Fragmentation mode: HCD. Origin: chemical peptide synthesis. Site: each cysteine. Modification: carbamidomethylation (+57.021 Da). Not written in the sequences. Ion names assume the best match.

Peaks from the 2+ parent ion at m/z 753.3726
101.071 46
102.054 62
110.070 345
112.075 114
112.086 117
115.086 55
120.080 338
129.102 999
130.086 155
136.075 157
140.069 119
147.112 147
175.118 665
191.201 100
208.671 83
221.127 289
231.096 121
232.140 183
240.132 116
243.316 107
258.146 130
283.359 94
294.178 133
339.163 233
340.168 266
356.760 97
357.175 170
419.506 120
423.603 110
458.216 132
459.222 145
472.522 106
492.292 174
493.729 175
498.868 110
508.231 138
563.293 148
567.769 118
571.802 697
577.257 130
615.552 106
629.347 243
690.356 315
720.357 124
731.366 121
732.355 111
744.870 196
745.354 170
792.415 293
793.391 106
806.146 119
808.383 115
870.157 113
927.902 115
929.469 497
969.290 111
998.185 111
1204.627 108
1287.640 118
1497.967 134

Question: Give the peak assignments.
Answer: {"imm H": 110.07, "imm R-NH3": 112.09, "imm F": 120.08, "imm Y": 136.08, "y1": 175.12, "a2": 221.13, "y2": 232.14, "y4": 492.29, "y9-NH3^2": 563.29, "y9^2": 571.80, "y5": 629.35, "precursor-NH3^2": 744.87, "y6": 792.42, "y7": 929.47}

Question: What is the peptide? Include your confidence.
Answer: TFDGRHYHFLGR, 0.99

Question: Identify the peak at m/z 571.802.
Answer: The peak at m/z 571.802 belongs to y9^2, i.e. the last 9 residues (GRHYHFLGR), charge 2+.

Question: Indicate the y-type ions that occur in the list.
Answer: y1, y2, y4, y5, y6, y7 and y9.

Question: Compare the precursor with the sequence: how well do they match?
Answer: Theoretical m/z 753.3735; mass error -1.1 ppm.